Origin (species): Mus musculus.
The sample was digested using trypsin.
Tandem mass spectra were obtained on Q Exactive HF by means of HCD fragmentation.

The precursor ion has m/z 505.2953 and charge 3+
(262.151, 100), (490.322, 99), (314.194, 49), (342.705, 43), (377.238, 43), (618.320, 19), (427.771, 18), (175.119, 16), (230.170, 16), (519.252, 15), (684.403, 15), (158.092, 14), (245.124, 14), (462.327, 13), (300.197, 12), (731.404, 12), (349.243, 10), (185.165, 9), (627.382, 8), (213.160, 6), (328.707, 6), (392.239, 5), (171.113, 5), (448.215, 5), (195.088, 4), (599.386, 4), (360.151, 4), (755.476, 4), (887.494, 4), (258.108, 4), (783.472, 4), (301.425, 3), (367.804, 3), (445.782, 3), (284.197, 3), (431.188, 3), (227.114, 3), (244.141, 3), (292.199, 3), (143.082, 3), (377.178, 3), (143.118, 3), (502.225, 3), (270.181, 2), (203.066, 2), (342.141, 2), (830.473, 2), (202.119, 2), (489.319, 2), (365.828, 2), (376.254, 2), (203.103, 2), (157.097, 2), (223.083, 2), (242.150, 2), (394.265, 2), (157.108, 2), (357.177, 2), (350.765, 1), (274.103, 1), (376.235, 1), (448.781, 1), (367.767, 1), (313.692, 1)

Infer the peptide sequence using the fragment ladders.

Precursor m/z 505.2953, charge 3+, neutral mass 1512.864 Da.

y series read C-terminus first; origin at water plus a proton (19.018):
y1 175.119: +156.101 = R
y2 262.151: +87.032 = S
y3 377.178: +115.027 = D
y4 448.215: +71.037 = A
y5 519.252: +71.037 = A
y6 618.320: +99.068 = V
y7 731.404: +113.084 = L/I
y8 830.473: +99.069 = V
y9 887.494: +57.021 = G
End of the y ladder to MH+: 626.38 = residues not identified by this step

b series | from N-terminus | start H+ (1.007):
b1 377.238: +376.231 = F with the terminal +229.16
b2 490.322: +113.084 = L/I
b3 627.382: +137.060 = H
b4 684.403: +57.021 = G
b5 783.472: +99.069 = V

We match the spectrum to [+229.1629]-FLHGVIVAADSR, calculated mass 1512.862 Da. The steps do not tell L from I, so the letters chosen there are not shown by the ladders.

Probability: 99%
What each peak is:
262.15	y2
490.32	b2
314.19	b3(2+)
342.71	b4(2+)
377.24	b1
618.32	y6
175.12	y1
230.17	intact tag
519.25	y5
684.40	b4
158.09	y1-NH3
245.12	y2-NH3
462.33	a2
731.40	y7
349.24	a1
185.17	internal-VI-CO
627.38	b3
213.16	internal-VI
392.24	b5(2+)
171.11	internal-VA
448.22	y4
195.09	internal-HG
599.39	a3
360.15	y3-NH3
755.48	a5
887.49	y9
258.11	internal-AAD
783.47	b5
284.20	internal-IVA
431.19	y4-NH3
244.14	y2-H2O
143.08	internal-AA
377.18	y3
143.12	internal-VA-CO
502.23	y5-NH3
270.18	internal-GVI
203.07	internal-DS
830.47	y8
157.10	internal-GV
242.15	internal-VAA
157.11	y1-H2O
357.18	internal-VAAD
274.10	internal-ADS
448.78	b6(2+)